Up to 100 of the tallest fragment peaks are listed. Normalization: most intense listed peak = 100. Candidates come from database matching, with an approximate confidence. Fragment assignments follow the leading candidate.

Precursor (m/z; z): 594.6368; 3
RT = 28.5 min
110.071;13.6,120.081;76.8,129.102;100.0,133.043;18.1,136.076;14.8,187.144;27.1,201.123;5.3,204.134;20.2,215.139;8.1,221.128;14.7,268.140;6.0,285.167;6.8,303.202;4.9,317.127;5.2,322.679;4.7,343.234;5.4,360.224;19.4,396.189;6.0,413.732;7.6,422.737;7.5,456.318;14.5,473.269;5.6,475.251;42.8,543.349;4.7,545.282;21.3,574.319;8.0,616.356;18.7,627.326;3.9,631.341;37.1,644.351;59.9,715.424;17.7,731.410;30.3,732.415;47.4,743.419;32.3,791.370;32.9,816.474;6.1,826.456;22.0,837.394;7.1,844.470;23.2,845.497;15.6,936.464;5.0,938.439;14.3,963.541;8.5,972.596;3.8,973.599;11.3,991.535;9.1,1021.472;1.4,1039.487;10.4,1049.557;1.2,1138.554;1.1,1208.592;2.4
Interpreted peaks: {"immonium F": 120.081, "y_1-H2O": 129.102, "immonium C(cam)": 133.043, "immonium Y": 136.076, "internal-VT": 201.123, "y_2": 204.134, "b_2-NH3": 268.140, "b_2": 285.167, "y_3": 303.202, "internal-C[+57.0215]GV": 317.127, "b_5^2": 322.679, "y_4": 360.224, "y_8^2": 396.189, "b_7-H2O^2": 413.732, "b_7^2": 422.737, "y_5": 475.251, "b_4": 545.282, "y_6": 574.319, "a_5": 616.356, "b_5-NH3": 627.326, "y_7": 631.341, "b_5": 644.351, "a_6": 715.424, "b_6": 743.419, "y_8": 791.370, "a_7": 816.474, "b_7-H2O": 826.456, "b_7": 844.470, "y_9": 938.439, "a_8": 963.541, "b_8": 991.535, "y_10-H2O": 1021.472, "y_10": 1039.487, "y_11": 1138.554, "b_10": 1208.592}
Putative peptide: QRPYVVTFC[+57.0215]GVN[+0.9840]GVGK
Assignment confidence: high, 99%
Alternatives: none close
Mods: carbamidomethylation on C9 and deamidation on N12; Monoisotopic mass: 1780.8930 Da; Precursor mass error: -2.5 ppm; Cleavages seen: 12 of 15; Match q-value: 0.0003; From protein: Signal recognition particle receptor subunit alpha (SRPRA, P08240); Organism: Homo sapiens; Precursor neutral mass: 1780.889 Da; Stretches of unproven order: Q1-R2, P3-Y4, G15-K16

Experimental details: The sample derives from Homo sapiens. Proteins were subjected to digestion with trypsin. The peptide ions were fragmented by HCD.